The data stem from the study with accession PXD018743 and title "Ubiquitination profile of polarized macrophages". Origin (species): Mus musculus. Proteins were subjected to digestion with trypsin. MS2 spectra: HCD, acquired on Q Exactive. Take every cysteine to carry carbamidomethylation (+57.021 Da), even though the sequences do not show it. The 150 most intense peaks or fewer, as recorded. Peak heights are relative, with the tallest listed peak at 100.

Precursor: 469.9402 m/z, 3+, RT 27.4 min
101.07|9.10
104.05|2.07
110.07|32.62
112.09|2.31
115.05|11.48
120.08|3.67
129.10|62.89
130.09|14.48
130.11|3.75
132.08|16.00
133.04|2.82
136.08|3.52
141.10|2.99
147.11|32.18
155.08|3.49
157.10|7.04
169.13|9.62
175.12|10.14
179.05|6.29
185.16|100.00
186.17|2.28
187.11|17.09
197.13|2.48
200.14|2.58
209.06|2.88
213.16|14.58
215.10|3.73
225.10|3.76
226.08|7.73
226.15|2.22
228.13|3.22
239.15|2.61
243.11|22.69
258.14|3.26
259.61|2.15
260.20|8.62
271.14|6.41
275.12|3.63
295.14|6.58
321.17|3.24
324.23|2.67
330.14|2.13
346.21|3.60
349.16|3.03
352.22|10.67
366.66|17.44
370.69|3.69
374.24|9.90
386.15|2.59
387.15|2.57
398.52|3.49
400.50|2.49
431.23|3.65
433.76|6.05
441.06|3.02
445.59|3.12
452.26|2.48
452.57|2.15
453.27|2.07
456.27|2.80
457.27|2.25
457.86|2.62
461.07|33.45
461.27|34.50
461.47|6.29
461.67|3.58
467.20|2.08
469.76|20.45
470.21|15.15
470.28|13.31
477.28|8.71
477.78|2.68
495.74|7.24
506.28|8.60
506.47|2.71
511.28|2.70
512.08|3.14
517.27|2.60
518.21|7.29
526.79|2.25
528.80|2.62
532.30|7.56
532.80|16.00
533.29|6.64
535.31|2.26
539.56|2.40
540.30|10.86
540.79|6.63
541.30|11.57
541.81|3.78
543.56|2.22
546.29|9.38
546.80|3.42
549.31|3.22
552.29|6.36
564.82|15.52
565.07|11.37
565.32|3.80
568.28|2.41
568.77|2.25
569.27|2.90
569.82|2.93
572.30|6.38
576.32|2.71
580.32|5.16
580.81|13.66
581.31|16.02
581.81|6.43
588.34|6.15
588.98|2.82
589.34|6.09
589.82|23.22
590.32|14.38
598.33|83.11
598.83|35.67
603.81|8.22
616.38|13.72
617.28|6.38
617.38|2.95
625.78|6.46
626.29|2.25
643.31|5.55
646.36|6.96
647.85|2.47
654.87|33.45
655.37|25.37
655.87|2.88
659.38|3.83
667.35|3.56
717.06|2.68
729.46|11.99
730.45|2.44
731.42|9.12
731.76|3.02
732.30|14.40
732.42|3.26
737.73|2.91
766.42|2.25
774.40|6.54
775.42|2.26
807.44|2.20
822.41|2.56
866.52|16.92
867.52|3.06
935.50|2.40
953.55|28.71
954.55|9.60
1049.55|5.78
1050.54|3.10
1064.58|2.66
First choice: VINQSHLK(gg)NLK
Confidence: confident, 99%
Calculated monoisotopic mass: 1406.7994 Da | Intensity explained: 52% | Cleavages seen: 10 of 10 | Protein: Toll-like receptor 13 (Tlr13, Q6R5N8) | Species: Mus musculus | Neutral mass: 1406.799 Da
Annotated peaks:
147.11,y1
260.20,y2
374.24,y3
616.38,y4
729.46,y5
866.52,y6
433.76,y6(2+)
953.55,y7
477.28,y7(2+)
541.30,y8(2+)
598.33,y9(2+)
654.87,y10(2+)
213.16,b2
129.10,y1-H2O
130.09,y1-NH3
1064.58,y8-NH3
532.30,y8-H2O(2+)
532.80,y8-NH3(2+)
589.82,y9-NH3(2+)
646.36,y10-NH3(2+)
185.16,a2
200.14,int(IN-CO)
225.10,int(SH)
228.13,int(IN)
243.11,int(NQ)
330.14,int(NQS)
467.20,int(NQSH)
580.32,int(SHLK(gg))
101.07,imm(Q)
110.07,imm(H)
130.11,y1-H2O iso1
186.17,a2 iso1
477.78,y7(2+) iso1
541.81,y8(2+) iso1
590.32,y9-NH3(2+) iso1
598.83,y9(2+) iso1
617.38,y4 iso1
655.37,y10(2+) iso1
867.52,y6 iso1
954.55,y7 iso1